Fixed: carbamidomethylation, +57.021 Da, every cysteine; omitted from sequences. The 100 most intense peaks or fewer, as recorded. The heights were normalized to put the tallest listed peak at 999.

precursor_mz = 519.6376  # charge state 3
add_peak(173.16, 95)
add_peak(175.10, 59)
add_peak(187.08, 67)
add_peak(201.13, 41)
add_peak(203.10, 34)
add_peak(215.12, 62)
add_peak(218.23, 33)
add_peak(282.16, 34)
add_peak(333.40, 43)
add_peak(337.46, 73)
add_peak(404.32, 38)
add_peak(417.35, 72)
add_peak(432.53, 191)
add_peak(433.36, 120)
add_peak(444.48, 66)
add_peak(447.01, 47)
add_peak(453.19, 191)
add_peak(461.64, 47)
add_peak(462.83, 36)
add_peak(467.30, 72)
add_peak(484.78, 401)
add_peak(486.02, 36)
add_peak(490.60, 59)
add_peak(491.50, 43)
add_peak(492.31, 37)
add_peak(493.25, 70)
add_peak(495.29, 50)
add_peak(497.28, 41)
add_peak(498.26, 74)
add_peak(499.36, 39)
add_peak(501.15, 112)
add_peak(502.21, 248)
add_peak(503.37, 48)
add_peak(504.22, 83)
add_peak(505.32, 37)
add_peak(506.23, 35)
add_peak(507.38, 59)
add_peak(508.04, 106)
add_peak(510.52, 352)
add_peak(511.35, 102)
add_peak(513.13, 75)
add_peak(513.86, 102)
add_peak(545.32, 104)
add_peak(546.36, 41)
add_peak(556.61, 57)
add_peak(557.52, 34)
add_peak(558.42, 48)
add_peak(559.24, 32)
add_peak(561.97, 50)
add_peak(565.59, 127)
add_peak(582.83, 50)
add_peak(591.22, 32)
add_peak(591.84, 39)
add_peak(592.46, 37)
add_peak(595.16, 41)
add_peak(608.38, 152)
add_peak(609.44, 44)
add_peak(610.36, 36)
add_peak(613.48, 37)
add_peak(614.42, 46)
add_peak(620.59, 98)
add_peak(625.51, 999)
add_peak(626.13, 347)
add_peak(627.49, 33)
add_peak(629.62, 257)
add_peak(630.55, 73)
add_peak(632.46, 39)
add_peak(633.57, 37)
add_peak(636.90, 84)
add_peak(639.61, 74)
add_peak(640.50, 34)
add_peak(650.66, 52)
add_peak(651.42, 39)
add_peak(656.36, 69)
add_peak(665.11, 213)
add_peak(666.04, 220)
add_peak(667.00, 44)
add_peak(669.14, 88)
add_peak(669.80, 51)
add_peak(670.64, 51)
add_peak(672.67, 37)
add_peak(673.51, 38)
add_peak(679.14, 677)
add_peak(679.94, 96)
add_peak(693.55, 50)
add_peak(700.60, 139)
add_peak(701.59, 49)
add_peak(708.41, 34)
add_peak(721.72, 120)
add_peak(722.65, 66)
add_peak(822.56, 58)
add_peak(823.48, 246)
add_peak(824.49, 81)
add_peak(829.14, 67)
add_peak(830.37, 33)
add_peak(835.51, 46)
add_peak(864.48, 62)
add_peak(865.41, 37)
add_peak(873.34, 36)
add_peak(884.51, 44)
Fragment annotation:
175.10: y1 +R
417.35: y3 +IE
545.32: y4 +Q
673.51: y5 +K
501.15: y8²⁺ +VLD
565.59: y9²⁺ +E
629.62: y10²⁺ +K
679.14: y11²⁺ +V
453.19: y11³⁺
201.13: b2 +SI
620.59: y10-H2O²⁺
484.78: y12-H2O³⁺
173.16: a2
513.86: prec-H2O³⁺
546.36: y4 iso1
Putative peptide: SIVKEVLDKQIER
Probability correct: 99%
Mass error: -1.5 ppm | Protein match: Tetraspanin (A0A8W8NIE7) | Taxon: Magallana gigas | Residues the ladder does not order: S1-I2, V6-D8, I11-E12

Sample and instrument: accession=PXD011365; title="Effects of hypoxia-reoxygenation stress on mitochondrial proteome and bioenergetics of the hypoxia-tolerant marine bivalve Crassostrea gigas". The sample was obtained from Magallana gigas. Sample details: material: gill mitochondria; extract: phosphoprotein-enriched mitochondrial proteins. Enzyme used for proteolysis: trypsin. Expect fragment mass errors of up to 0.5 m/z.